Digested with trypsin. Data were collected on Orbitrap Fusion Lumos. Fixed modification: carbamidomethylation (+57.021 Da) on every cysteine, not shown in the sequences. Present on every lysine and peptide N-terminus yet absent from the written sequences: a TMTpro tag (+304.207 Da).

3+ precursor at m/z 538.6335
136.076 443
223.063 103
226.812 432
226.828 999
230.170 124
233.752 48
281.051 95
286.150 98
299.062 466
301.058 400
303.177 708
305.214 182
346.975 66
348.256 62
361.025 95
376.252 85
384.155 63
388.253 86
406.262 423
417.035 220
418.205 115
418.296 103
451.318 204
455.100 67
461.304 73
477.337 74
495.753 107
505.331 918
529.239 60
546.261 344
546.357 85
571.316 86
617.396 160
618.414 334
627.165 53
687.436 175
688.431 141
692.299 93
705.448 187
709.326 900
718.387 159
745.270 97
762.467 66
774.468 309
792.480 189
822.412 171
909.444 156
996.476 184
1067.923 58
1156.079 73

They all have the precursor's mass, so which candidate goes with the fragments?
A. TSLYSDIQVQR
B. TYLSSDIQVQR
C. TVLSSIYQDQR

Pick C, TVLSSIYQDQR. Matches (b and y ions) = 2 for A, 2 for B and 12 for C.

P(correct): 99%
Assigned peaks: y2 +QR = 303.177, y3 +D = 418.205, y4 +Q = 546.261, y5 +Y = 709.326, y6 +I = 822.412, y7 +S = 909.444, y8 +S = 996.476, b1 +T = 406.262, b2 +V = 505.331, b3 +L = 618.414, b4 +S = 705.448, b5 +S = 792.480, y2-NH3 = 286.150, y4-NH3 = 529.239, y5-NH3 = 692.299, b4-H2O = 687.436, b5-H2O = 774.468, a2 = 477.337, Y immonium = 136.076, tag ion = 305.214